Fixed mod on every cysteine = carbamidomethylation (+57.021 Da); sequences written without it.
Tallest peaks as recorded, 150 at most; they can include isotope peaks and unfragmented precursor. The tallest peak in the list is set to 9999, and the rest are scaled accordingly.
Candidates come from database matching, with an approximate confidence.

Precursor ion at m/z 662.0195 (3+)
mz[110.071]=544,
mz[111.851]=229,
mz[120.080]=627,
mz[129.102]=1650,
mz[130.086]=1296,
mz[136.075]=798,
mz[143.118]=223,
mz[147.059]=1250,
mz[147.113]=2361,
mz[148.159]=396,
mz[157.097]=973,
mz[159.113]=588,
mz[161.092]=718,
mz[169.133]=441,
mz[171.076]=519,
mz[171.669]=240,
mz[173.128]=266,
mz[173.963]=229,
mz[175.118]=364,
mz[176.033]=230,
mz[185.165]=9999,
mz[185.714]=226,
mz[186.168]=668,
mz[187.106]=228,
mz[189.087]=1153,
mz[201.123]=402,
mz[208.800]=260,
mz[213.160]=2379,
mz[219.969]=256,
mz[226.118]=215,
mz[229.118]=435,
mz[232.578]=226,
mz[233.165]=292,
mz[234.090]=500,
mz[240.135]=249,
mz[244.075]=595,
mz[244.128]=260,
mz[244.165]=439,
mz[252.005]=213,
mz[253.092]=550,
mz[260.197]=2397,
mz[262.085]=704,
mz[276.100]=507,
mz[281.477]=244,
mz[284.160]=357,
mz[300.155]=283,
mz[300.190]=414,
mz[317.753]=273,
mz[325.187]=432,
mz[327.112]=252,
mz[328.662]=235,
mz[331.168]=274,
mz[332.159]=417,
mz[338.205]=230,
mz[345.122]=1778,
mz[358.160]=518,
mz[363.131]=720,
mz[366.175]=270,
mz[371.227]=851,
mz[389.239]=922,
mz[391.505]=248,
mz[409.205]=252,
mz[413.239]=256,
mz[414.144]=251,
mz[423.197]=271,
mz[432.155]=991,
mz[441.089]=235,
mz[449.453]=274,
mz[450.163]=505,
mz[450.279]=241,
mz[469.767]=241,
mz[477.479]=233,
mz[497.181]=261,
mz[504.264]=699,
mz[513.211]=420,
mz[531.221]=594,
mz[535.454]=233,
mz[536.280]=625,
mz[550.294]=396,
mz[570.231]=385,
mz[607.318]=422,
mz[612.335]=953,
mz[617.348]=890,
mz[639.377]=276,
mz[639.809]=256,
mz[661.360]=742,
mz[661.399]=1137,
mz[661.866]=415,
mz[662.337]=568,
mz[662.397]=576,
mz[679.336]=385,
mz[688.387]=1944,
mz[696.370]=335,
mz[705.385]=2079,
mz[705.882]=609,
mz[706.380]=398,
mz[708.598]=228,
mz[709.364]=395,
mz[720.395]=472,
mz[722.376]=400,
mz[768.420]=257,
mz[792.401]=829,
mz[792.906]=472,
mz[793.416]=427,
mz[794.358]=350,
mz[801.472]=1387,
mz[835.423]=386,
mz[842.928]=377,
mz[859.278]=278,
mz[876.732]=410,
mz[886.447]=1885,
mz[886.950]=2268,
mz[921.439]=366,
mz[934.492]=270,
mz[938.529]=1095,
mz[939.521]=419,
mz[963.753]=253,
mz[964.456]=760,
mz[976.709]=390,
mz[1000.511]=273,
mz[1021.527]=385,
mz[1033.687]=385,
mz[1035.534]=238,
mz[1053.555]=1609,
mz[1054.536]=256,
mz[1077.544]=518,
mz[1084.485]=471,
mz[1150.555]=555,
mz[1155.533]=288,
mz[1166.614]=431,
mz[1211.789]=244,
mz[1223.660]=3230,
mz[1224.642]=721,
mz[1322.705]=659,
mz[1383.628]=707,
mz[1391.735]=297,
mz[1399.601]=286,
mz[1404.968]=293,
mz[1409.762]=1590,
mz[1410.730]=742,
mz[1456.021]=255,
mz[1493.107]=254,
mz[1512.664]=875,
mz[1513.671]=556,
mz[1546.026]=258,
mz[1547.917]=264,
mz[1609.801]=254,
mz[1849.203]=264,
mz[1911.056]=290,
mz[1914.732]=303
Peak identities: 147.11 is y1+, 260.20 is y2+, 389.24 is y3+, 504.26 is y4+, 617.35 is y5+, 688.39 is y6+, 801.47 is y7+, 938.53 is y8+, 469.77 is y8++, 1053.56 is y9+, 1223.66 is y11+, 612.34 is y11++, 1409.76 is y13+, 705.39 is y13++, 129.10 is y1-H2O+, 130.09 is y1-NH3+, 371.23 is y3-H2O+, 325.19 is b3-H2O+, 226.12 is int(SVG-H2O), 244.13 is int(SVG), 300.16 is int(ALD), 358.16 is int(LDE), 366.18 is int(IDH), 413.24 is int(LALD), 423.20 is int(GIDH), 110.07 is Imm-H, 705.88 is y13++ iso1, 706.38 is y13++ iso2
Potential peptides:
* [Carbamyl]-VISTMSVGIDHLALDEIK (99%)
Elemental formula: C86H146N22O29S
Backbone bonds with an ion: 11 of 17
Protein match: Glyoxylate reductase/hydroxypyruvate reductase (GRHPR, Q9UBQ7)
Residues: 77-94
Organism: Homo sapiens
Observed mass: 1983.037 Da

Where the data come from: The biological material was derived from Homo sapiens. Experimental condition: clinical group: histologically normal; time: adult; material: kidney; extract: SDS-PAGE gel protein fractionation; method: gel fractionation, LTQ Orbitrap Elite; fraction: 24. For digestion, trypsin was used. Fragmentation was carried out by HCD.